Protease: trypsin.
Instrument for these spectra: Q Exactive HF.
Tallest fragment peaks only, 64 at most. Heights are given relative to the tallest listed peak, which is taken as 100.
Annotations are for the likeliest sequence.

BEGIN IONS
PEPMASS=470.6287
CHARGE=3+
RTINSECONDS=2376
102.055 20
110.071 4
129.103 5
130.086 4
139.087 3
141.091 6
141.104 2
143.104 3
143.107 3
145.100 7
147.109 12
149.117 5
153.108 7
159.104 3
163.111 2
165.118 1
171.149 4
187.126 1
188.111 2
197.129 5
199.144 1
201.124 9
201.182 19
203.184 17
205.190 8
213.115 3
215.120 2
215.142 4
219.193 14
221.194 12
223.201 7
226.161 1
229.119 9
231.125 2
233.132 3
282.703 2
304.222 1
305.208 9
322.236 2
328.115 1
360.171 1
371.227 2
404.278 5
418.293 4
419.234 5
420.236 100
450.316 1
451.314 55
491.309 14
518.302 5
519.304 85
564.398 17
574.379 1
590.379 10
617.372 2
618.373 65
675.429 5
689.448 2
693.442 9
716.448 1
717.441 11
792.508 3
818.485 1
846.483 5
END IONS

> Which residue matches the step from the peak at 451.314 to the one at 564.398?
The gap comes to 113.084. The residue that fits is leucine or isoleucine (L/I), residue mass 113.084.

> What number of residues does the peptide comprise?
7 residues.

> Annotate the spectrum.
y1 451.31; y1++ 226.16; y2 564.40; y2++ 282.70; y3 693.44; y4 792.51; b1 420.24; b2 519.30; b3 618.37; b4 717.44; b5 846.48; y3-H2O 675.43; a2 491.31; a3 590.38; a4 689.45; a5 818.49; internal VV-CO 171.15; internal VV 199.14; internal VE-CO 201.12; internal VE 229.12; immonium E 102.06; cleaved tag 305.21

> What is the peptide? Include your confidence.
[iTRAQ8plex]-DVVVELK[iTRAQ8plex] 99%